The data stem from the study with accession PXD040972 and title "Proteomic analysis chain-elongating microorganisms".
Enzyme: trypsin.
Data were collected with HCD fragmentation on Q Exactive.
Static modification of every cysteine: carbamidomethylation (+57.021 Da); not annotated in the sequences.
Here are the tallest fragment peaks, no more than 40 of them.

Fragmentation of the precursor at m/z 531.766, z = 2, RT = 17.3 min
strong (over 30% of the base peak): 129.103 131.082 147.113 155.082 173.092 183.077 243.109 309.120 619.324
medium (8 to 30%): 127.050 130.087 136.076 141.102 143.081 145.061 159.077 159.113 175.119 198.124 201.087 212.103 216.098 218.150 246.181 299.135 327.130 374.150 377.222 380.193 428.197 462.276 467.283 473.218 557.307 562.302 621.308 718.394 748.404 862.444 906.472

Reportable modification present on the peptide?
None to report.

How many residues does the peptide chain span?
11 residues long.

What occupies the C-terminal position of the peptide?
Residue: lysine (K).

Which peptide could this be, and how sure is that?
- EAGSVGGQMVK - 99%

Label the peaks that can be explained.
  147.113 y_1
  246.181 y_2
  377.222 y_3
  562.302 y_5
  619.324 y_6
  718.394 y_7
  862.444 y_9
  201.087 b_2
  129.103 y_1-H2O
  130.087 y_1-NH3
  183.077 b_2-H2O
  327.130 b_4-H2O
  173.092 a_2
  127.050 int(GS-H2O)
  145.061 int(GS)
  216.098 int(AGS)
  243.109 int(GGQ)
  374.150 int(GGQM)

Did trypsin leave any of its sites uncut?
Count: 0.

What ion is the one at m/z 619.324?
mz=619.324; ion=y_6; description=the last 6 residues (GGQMVK), charge 1+